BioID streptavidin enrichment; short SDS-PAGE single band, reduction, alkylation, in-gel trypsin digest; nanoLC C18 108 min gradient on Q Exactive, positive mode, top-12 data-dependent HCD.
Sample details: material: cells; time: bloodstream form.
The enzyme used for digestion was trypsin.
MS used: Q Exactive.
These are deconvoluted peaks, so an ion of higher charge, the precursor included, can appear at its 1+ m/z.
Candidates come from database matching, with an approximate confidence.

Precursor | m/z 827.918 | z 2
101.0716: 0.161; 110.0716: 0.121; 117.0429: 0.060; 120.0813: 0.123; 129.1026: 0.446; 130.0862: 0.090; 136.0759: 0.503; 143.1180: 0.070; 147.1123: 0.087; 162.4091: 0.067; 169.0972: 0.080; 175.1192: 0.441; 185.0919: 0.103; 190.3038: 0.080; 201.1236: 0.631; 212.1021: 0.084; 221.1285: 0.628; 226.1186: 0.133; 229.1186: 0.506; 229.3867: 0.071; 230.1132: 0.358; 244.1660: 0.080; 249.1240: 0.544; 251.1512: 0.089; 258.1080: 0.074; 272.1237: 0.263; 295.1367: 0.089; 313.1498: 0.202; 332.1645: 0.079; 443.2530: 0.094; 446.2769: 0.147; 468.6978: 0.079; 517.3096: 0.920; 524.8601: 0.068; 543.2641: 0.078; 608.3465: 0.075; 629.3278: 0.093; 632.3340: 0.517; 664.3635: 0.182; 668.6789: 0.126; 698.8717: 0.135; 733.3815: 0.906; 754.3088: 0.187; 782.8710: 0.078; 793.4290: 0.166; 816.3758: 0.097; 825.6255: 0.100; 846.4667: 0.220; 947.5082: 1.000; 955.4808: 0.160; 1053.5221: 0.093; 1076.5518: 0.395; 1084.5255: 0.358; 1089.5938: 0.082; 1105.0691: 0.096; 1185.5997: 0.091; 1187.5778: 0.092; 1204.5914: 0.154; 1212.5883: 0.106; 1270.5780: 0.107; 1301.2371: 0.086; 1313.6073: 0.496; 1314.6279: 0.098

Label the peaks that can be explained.
immonium Q (101.0716), immonium Y (136.0759), y1 (175.1192), a2 (201.1236), b2 (229.1186), b4 (443.2530), y6 (664.3635), y8 (955.4808), y9 (1084.5255), y10 (1212.5883)

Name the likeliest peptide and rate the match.
DIITQEQYSSTITR, probability 0.99